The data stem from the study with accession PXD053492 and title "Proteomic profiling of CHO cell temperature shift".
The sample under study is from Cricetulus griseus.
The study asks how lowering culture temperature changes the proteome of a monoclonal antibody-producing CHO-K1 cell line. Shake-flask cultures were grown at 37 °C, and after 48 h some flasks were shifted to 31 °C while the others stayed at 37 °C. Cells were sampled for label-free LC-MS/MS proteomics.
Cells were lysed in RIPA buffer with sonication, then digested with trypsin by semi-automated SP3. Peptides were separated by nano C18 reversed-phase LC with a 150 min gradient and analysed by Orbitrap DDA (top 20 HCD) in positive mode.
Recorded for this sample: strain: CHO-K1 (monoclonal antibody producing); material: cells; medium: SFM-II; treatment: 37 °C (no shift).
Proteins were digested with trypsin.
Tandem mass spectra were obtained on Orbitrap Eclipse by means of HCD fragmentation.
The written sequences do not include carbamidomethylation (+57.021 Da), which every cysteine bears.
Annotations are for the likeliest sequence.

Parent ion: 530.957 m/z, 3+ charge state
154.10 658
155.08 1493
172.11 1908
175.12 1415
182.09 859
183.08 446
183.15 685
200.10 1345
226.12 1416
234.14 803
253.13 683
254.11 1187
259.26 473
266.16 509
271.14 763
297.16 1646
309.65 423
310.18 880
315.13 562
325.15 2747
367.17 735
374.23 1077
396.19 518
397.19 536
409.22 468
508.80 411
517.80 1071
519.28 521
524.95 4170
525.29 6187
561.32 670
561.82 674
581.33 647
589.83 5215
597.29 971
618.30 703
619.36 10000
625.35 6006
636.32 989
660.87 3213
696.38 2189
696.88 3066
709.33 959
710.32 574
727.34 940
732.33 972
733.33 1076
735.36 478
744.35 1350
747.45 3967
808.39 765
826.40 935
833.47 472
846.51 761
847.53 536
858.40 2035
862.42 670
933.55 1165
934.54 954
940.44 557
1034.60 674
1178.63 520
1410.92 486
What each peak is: 175.12 [y1]; 409.22 [y3]; 619.36 [y5]; 310.18 [y5++]; 747.45 [y6]; 374.23 [y6++]; 846.51 [y7]; 933.55 [y8]; 1034.60 [y9]; 517.80 [y9++]; 561.32 [y10++]; 589.83 [y11++]; 625.35 [y12++]; 660.87 [y13++]; 696.38 [y14++]; 200.10 [b2]; 271.14 [b3]; 182.09 [b2-H2O]; 183.08 [b2-NH3]; 253.13 [b3-H2O]; 254.11 [b3-NH3]; 325.15 [b4-NH3]; 396.19 [b5-NH3]; 727.34 [b9-H2O]; 826.40 [b10-H2O]; 172.11 [a2]; 524.95 [parent-H2O+++]; 525.29 [parent-H2O+++ isotope]
Possible sequences:
  QAAAAGSTSVKPIFSR [99%]
Mods: none; Bond coverage: 12 of 15; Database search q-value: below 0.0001; Protein's organism: Cricetulus griseus; Observed mass: 1589.849 Da